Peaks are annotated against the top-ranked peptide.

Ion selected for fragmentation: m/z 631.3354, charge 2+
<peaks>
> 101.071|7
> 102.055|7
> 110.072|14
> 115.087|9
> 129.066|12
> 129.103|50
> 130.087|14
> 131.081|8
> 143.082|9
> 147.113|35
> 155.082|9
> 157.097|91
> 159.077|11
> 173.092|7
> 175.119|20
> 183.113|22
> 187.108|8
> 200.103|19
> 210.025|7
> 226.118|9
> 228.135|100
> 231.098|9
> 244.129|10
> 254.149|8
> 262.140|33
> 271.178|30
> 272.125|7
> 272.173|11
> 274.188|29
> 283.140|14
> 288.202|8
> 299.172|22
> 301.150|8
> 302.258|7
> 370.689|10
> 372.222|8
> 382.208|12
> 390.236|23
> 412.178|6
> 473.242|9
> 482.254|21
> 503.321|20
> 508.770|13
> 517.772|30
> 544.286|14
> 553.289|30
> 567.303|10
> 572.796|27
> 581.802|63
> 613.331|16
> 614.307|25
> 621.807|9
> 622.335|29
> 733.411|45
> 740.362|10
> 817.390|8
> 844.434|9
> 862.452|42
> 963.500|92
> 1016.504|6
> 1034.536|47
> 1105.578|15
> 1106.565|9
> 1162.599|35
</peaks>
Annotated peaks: y1 +K 147.113; y2 +D 262.140; y3 +K 390.236; y4 +L 503.321; y6 +TE 733.411; y7 +E 862.452; y8 +T 963.500; y8++ 482.254; y9 +A 1034.536; y9++ 517.772; y10 +A 1105.578; y10++ 553.289; y11 +G 1162.599; y11++ 581.802; b2 +VG 157.097; b3 +A 228.135; b4 +A 299.172; y1-NH3 130.087; y2-H2O 244.129; y3-H2O 372.222; y9-H2O++ 508.770; y10-H2O++ 544.286; y11-H2O++ 572.796; b5-H2O 382.208; a2 129.103; a4 271.178; p-H2O++ 622.335; internal-GA-CO 101.071; internal-AA-CO 115.087; internal-GA 129.066; internal-AA 143.082; internal-AT-H2O 155.082; internal-AT 173.092; internal-GAA 200.103; internal-TE 231.098; internal-GAAT 301.150; imm(E) 102.055
First choice: VGAATETELKDK - confident
Mods: none; Formula: C53H92N14O21; Theoretical neutral mass: 1260.6561 Da; Matched intensity: 77%; Backbone bonds with an ion: 10 of 11; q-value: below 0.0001; Organism: Ectocarpus siliculosus; Observed mass: 1260.656 Da

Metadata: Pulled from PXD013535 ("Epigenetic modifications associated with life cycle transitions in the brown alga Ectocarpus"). Sample: Ectocarpus siliculosus. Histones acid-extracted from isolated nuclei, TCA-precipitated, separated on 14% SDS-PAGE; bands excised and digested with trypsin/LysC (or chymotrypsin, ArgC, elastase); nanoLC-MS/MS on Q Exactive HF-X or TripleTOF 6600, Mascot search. Enzyme: trypsin. MS instrument: Q Exactive HF-X | fragmentation: HCD.